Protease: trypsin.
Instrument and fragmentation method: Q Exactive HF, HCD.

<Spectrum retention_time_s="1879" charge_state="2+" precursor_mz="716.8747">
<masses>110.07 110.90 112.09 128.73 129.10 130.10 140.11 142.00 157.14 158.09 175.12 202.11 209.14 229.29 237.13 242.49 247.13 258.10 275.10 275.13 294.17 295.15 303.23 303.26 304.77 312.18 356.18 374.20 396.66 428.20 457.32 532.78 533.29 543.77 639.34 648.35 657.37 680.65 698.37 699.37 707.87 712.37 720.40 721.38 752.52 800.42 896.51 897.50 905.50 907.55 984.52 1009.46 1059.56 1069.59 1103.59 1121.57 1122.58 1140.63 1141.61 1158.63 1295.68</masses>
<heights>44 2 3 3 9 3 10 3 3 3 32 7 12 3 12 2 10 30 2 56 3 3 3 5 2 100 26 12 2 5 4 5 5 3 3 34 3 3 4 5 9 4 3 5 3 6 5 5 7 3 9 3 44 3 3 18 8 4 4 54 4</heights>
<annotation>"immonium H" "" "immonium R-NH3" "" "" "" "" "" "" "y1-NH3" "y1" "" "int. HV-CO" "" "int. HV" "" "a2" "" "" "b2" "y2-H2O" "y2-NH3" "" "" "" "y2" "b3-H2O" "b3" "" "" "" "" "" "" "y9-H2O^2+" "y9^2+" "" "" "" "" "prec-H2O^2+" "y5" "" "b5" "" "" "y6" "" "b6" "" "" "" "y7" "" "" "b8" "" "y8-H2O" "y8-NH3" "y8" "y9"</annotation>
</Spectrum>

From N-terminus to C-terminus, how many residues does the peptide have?
10 residues in total.

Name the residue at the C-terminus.
Residue: arginine (R).

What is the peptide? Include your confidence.
HHVYK[+56.0262]K[+56.0262]TDHR
Confidence: 0.90

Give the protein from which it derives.
U3 small nucleolar ribonucleoprotein protein IMP4 (IMP4, Q96G21), residues 231 to 240.

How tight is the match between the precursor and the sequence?
That is an error of -1.6 ppm, since the calculated m/z is 716.8758.

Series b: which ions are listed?
b2, b3, b5, b6 and b8.